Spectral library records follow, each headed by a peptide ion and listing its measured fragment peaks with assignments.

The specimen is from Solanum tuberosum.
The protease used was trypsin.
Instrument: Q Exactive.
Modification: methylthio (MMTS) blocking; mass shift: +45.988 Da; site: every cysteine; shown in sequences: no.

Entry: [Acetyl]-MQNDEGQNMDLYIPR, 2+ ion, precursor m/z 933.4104
(101.073, 19.5),(102.060, 3.2),(104.054, 4.9) <imm(M)>,(110.070, 6.2),(116.072, 2.8)
(120.082, 6.5),(129.098, 12.2),(130.075, 3.8),(136.077, 5.2) <imm(Y)>,(146.067, 9.9)
(147.113, 4.2),(157.104, 3.2),(159.097, 4.6),(169.118, 6.0),(173.112, 2.9)
(174.060, 14.1) <b1>,(175.118, 26.8) <y1>,(183.125, 2.8),(185.113, 4.1),(187.108, 4.3)
(197.127, 6.1),(199.135, 4.8),(201.119, 4.2),(213.119, 3.7),(214.152, 5.6)
(225.105, 4.2),(226.095, 9.4),(227.143, 5.5),(229.118, 3.1) <internal DL>,(230.093, 4.6)
(242.144, 7.7),(243.112, 9.2),(244.135, 2.9),(245.101, 4.1),(254.155, 3.1)
(255.144, 10.7) <y2-NH3>,(272.172, 100.0) <y2>,(302.118, 9.6) <b2>,(323.123, 2.8),(324.087, 4.2)
(338.202, 3.5),(340.139, 5.5),(341.113, 11.3),(355.232, 7.4),(358.134, 9.1) <internal QND>
(372.160, 4.2),(385.256, 33.0) <y3>,(442.165, 3.2),(452.149, 2.9),(470.153, 5.2)
(487.180, 3.4) <internal QNDE>,(526.195, 3.0),(531.187, 5.5) <b4>,(544.204, 3.2),(548.321, 13.6) <y4>
(651.321, 4.6),(661.400, 14.9) <y5>,(686.836, 3.4),(776.430, 7.7) <y6>,(907.471, 5.0) <y7>
(1021.515, 8.8) <y8>,(1046.528, 4.4),(1206.594, 9.7) <y10>,(1335.635, 3.5) <y11>
Confidence in the match: 0.99